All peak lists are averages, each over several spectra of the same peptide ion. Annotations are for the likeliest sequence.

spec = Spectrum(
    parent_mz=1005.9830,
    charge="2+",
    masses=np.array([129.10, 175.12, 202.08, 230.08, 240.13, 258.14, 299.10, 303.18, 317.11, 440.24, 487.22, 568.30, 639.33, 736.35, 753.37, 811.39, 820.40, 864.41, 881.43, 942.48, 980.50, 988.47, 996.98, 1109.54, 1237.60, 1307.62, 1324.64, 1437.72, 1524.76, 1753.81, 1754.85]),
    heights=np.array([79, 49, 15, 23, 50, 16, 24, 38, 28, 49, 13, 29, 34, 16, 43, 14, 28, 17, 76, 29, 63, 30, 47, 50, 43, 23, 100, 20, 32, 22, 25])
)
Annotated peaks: y1 = 175.12 | y2 = 303.18 | y3 = 440.24 | y4 = 568.30 | y5 = 639.33 | y6 = 753.37 | y7 = 881.43 | y8 = 980.50 | y9 = 1109.54 | y10 = 1237.60 | y11 = 1324.64 | y12 = 1437.72 | y13 = 1524.76 | y14++ = 820.40 | y15 = 1753.81 | b2 = 258.14 | b4 = 487.22 | y6-NH3 = 736.35 | y7-NH3 = 864.41 | y11-NH3 = 1307.62 | y14-H2O++ = 811.39 | b2-H2O = 240.13 | precursor-H2O++ = 996.98 | NN[Deamidated]-CO internal = 202.08 | NN[Deamidated] internal = 230.08 | NN[Deamidated]S-H2O internal = 299.10 | NN[Deamidated]S internal = 317.11
Shortlist:
1) EKNN[Deamidated]SLSQEVQNAQHQR | 95%
2) EKN[Deamidated]NSLSQEVQNAQHQR | 5%
Cleavages seen: 15 of 16; Source protein: Cell division protein ZapB (zapB, P0AF36)

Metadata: Species of origin: Escherichia coli. Frag. method: HCD.